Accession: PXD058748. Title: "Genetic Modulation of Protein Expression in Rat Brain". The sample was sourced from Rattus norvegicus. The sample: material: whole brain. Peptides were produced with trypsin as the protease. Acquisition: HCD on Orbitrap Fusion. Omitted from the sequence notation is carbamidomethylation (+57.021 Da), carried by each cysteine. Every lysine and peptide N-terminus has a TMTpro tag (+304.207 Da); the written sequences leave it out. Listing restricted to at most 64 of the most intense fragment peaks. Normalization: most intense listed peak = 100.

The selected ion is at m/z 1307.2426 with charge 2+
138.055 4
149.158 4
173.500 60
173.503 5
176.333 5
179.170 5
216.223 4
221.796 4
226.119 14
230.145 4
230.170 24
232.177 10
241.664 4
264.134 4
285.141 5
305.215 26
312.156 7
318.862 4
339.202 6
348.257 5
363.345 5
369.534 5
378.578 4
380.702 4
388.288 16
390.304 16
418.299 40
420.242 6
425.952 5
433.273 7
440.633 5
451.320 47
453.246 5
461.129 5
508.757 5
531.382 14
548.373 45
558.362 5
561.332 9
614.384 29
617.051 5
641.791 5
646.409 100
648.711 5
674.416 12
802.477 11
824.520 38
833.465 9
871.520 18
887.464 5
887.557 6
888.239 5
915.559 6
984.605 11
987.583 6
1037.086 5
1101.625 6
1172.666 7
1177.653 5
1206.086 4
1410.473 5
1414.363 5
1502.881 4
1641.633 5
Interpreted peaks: 226.119 -> int. PQ | 305.215 -> intact tag | 339.202 -> int. PQI | 390.304 -> a_1 | 418.299 -> b_1 | 451.320 -> y_1 | 453.246 -> int. PQIN | 531.382 -> b_2 | 614.384 -> y_2 | 646.409 -> b_3 | 824.520 -> y_4 | 871.520 -> b_5 | 984.605 -> b_6 | 987.583 -> y_5 | 1101.625 -> y_6 | 1172.666 -> y_7
Ranking:
  LLDPQINTEIANYPIYK	99%
Molecular formula: C109[13C]14H195N23[15N]4O34
Monoisotopic mass: 2612.4711 Da
Precursor neutral mass: 2612.471 Da
Order taken from the database: P4-Q5, N7-I10, P14-I15